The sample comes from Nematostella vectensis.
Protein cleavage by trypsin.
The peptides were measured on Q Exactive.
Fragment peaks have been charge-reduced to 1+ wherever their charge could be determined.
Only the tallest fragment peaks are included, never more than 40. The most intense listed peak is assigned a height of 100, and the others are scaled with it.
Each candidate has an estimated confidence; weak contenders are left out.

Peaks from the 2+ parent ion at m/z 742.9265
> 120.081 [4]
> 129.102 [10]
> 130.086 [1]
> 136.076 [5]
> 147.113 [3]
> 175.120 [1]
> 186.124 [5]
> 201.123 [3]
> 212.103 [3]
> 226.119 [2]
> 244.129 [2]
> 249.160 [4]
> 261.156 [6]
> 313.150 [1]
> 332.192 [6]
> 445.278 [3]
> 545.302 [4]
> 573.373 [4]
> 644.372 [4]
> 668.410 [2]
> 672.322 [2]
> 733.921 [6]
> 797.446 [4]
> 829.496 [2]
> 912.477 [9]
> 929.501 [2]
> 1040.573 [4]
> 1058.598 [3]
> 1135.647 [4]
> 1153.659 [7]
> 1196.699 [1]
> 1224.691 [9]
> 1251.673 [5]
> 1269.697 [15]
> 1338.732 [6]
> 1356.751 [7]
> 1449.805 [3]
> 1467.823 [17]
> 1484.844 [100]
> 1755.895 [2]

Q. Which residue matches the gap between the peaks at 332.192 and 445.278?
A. Delta = 113.086; match: leucine or isoleucine (L/I) (residue mass 113.084).

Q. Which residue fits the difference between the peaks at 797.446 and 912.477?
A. Gap 115.031: aspartate (D), residue mass 115.027.

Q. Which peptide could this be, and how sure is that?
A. GLRDLLEDKLANK [0.99]

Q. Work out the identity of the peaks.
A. 1484.844 [parent]; 129.102 [y1-H2O]; 1224.691 [b11]; 912.477 [b8]; 1153.659 [b10]; 261.156 [y2]; 332.192 [y3]; 1338.732 [b12]; 733.921 [parent-H2O²⁺]; 1135.647 [b10-H2O]; 797.446 [b7]; 1040.573 [b9]; 573.373 [y5]; 445.278 [y4]; 147.113 [y1]; 244.129 [y2-NH3]; 668.410 [b6]; 1196.699 [a11]; 130.086 [y1-NH3]